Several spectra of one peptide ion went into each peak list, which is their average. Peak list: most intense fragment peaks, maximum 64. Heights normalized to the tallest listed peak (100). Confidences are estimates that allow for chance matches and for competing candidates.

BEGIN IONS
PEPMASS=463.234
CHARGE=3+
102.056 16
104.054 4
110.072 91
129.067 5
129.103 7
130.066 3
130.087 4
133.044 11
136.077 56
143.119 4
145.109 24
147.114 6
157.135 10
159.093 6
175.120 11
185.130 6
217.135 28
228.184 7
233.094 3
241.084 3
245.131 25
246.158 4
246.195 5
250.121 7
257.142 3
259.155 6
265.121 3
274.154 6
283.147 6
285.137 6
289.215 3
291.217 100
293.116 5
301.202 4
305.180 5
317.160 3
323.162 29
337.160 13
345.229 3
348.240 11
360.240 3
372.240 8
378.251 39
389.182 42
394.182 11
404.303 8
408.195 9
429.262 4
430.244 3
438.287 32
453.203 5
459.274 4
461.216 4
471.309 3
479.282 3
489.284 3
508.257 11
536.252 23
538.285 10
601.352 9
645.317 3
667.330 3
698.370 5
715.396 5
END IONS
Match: [iTRAQ4plex]-EDFHNYFK[iTRAQ4plex]
Certainty: secure
PTMs: an iTRAQ 4-plex tag on the N-terminus and an iTRAQ 4-plex tag on K8
Molecular formula: C60[13C]6H90N14[15N]2O17
Residues the ladder does not order: none
Peak labels:
102.056  immonium E
110.072  immonium H
136.077  immonium Y
145.109  whole tag
246.158  a1
257.142  int. FH-CO
274.154  b1
285.137  int. FH
291.217  y1
337.160  b4++
389.182  b2
394.182  b5++
438.287  y2
508.257  a3
536.252  b3
601.352  y3
698.370  y4-NH3
715.396  y4

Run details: The analysed material came from Plasmodium falciparum. Fragmentation technique: HCD.